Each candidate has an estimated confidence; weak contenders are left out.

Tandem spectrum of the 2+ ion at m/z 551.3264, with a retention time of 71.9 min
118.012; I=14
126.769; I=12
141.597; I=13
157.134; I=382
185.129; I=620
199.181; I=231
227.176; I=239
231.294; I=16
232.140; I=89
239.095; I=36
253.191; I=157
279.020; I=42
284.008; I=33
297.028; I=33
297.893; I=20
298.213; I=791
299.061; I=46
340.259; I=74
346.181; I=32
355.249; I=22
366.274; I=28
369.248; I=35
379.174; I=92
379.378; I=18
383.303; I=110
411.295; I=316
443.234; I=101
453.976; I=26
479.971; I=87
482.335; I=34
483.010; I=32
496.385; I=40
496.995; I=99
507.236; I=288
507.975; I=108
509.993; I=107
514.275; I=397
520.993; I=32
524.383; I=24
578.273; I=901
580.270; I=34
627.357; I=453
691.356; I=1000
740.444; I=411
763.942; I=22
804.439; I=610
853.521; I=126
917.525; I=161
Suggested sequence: ALILLAQM(+15.99)GR
Probability correct: 99%
PTMs: oxidation on M8
Formula: C48H88N14O13S
Mass error: +0.6 ppm
Share of listed intensity explained: 87%
Stretches of unproven order: A1-L2, G9-R10
Identified fragments: a2 = 157.134, b2 = 185.129, internal LI-CO = 199.181, internal LI = 227.176, y2 = 232.140, b3 = 298.213, internal LIL = 340.259, y6(2+) = 346.181, y3 = 379.174, a4 = 383.303, b4 = 411.295, y4-CH4SO = 443.234, a5 = 496.385, y4 = 507.236, y5-CH4SO = 514.275, b5 = 524.383, y5 = 578.273, y6-CH4SO = 627.357, y6 = 691.356, y7-CH4SO = 740.444, y7 = 804.439, y8-CH4SO = 853.521, y8 = 917.525

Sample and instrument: Sample source (organism): Homo sapiens. Protease: trypsin. Tandem mass spectra were obtained by HCD.